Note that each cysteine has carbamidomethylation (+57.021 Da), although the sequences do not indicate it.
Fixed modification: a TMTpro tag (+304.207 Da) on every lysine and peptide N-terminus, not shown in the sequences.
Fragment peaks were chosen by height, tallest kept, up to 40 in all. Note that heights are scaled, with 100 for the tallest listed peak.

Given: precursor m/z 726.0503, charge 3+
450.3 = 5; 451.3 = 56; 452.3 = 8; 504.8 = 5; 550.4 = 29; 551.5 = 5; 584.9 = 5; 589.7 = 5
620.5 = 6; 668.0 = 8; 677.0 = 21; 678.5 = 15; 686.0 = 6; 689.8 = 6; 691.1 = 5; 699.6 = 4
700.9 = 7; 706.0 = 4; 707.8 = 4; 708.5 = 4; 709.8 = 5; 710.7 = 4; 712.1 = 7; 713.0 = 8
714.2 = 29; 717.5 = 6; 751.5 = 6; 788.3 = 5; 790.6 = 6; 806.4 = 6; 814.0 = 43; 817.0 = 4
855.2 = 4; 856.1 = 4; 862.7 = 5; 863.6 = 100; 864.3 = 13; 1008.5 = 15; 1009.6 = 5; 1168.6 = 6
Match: MEWSGICTTQQVK - almost certain
Modified residues: only the fixed ones | Theoretical neutral mass: 2175.1313 Da | Precursor mass error: -1.0 ppm | Intensity explained: 62% | Bond coverage: 5 of 12 | Source protein: General transcription factor 3C polypeptide 4 (GTF3C4, Q9UKN8) | Species: Homo sapiens
Matched peaks: 451.3 y1+, 452.3 y1+ isotope, 550.4 y2+, 551.5 y2+ isotope, 677.0 b9-H2O++, 678.5 y3+, 686.0 b9++, 751.5 b3+, 814.0 b11++, 863.6 b12++, 1008.5 b6+ or y6+

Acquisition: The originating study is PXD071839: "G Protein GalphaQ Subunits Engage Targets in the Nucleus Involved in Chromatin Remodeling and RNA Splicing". The sample was obtained from Homo sapiens. Sample details: strain: HEK293A; material: cells; extract: streptavidin pulldown of biotinylated proteins; multiplexed conditions: Galphaq(Q209L)-TurboID, Galphaq(wild type)-TurboID, TurboID-CaaX control. Proteolysis: trypsin. The spectra come from Orbitrap Fusion, and fragmentation was by CID. Fragment masses are of low resolution, good to about 0.5 m/z.